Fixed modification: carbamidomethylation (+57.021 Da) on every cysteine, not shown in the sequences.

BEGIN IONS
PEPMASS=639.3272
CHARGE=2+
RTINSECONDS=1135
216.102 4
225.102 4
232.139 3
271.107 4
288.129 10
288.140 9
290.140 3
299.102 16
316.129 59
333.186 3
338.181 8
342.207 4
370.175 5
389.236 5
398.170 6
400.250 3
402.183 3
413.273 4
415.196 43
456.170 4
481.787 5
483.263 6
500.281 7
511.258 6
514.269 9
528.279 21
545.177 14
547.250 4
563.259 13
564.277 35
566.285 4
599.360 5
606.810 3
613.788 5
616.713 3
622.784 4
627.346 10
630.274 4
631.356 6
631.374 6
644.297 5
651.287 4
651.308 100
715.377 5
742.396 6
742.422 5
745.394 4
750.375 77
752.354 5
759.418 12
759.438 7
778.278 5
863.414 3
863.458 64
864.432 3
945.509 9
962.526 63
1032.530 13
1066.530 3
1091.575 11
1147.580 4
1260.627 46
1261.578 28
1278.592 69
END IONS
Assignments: 338.181: y2 +YR; 564.277: y4 +PE; 651.308: y5 +S; 750.375: y6 +V; 863.458: y7 +L; 962.526: y8 +V; 1091.575: y9 +E; 316.129: b2 +WE; 415.196: b3 +V; 528.279: b4 +L; 627.346: b5 +V; 547.250: y4-NH3; 945.509: y8-NH3; 500.281: a4
Candidate: WEVLVSPEYR, almost certain
Modifications: none; Chemical formula: C60H88N14O17; Calculated monoisotopic mass: 1276.6452 Da; Backbone bonds with an ion: 7 of 9; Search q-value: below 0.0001; Organism: Akkermansia muciniphila; Observed mass: 1276.640 Da; Stretches of unproven order: P7-E8, Y9-R10
Likely co-fragmented peptide: CSSWQELLEK/2 at m/z 640.30, with 389.236: y3; 759.418: y6; 778.278: b6; 1032.530: y8

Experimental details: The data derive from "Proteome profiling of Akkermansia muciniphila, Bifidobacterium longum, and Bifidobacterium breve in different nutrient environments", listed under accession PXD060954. Species of origin: Akkermansia muciniphila ATCC BAA-835. Sample conditions: strain: ATCC BAA-835; treatment: monoculture; medium: BHI base medium; material: cell pellet; time: 24 h. enzyme=trypsin. Instrument of acquisition: timsTOF Pro.